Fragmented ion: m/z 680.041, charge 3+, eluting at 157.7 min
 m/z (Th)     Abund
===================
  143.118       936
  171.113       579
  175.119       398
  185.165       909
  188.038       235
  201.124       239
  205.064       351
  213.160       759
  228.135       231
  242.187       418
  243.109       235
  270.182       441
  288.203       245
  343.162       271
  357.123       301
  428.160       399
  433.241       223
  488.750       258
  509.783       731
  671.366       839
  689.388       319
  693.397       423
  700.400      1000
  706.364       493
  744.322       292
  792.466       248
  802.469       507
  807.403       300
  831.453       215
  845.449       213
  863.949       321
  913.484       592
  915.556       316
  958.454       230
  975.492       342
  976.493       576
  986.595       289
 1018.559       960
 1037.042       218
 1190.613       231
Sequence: IVVLDTNVLLHDPEAPHR (highly likely)
Mods: none
Elemental formula: C91H148N26O27
Bonds covered: 6 of 17
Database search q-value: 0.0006
Residues whose order the peaks leave open: I1-V2, D5-L10, H11-D12, P13-H17
Fragment ions:
ion	m/z
y1	175.119
a2	185.165
b2	213.160
y6	706.364
y14^2+	807.403
y15^2+	863.949
y16^2+	913.484
y8	958.454
Another precursor seems to contribute: QNMALLETIAQK/2 at m/z 680.37, with b2 243.109, y6 689.388, y7 802.469, y8 915.556, y9 986.595

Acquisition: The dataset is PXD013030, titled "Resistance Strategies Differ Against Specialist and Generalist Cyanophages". The sample: organism: Synechococcus; treatment: cyanophage infection. Proteolysis: trypsin. Run on Q Exactive, fragmented with HCD.